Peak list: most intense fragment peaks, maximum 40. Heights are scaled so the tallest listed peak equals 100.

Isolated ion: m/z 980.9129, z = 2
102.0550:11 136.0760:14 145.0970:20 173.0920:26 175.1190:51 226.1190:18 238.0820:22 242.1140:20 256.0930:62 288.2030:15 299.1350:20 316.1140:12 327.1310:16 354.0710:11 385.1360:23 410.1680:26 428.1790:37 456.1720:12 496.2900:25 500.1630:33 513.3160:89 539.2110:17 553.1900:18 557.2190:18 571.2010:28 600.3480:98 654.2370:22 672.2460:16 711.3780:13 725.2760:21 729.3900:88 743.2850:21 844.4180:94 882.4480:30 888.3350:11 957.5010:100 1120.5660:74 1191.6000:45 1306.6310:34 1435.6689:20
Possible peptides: {"TAS(ph)GEEDAYLDESPQLR": "near certain"}
Calculated monoisotopic mass: 1959.8099 Da | Error: +0.7 ppm | Explained intensity: 74% | Bond coverage: 12 of 16 | Source protein: Myosin type-2 heavy chain 2 (myo2, Q7SF97) | Protein positions: 1747-1763 | Organism: Neurospora crassa | Precursor neutral mass: 1959.811 Da | Order not fixed by the main ion series: T1-A2, S3-E5, P14-Q15
Annotated peaks: y1 175.12 | y2 288.20 | y4 513.32 | y5 600.35 | y6 729.39 | y7 844.42 | y8 957.50 | y9 1120.57 | y10 1191.60 | y11 1306.63 | y12 1435.67 | b2 173.09 | y4-NH3 496.29 | y6-H2O 711.38 | b3-H3PO4 242.11 | b4-H3PO4 299.14 | b5-H3PO4 428.18 | b6-H3PO4 557.22 | b7-H3PO4 672.25 | b8-H3PO4 743.29 | a2 145.10 | int PQ 226.12 | int GEE 316.11 | int S(ph)GE 354.07 | E immonium 102.06 | Y immonium 136.08

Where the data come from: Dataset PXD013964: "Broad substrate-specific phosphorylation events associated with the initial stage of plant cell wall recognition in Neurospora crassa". Taxon: Neurospora crassa. Sample details: strain: FGSC 2489; genotype: wild type; medium: Vogel's salts, pre-grown on 2% sucrose; treatment: D-galacturonic acid + L-rhamnose; dose: 1 mM each; time: 2 minute; extract: IMAC phosphopeptide enrichment. Proteins were proteolysed with trypsin. What were the spectra measured on? Q Exactive.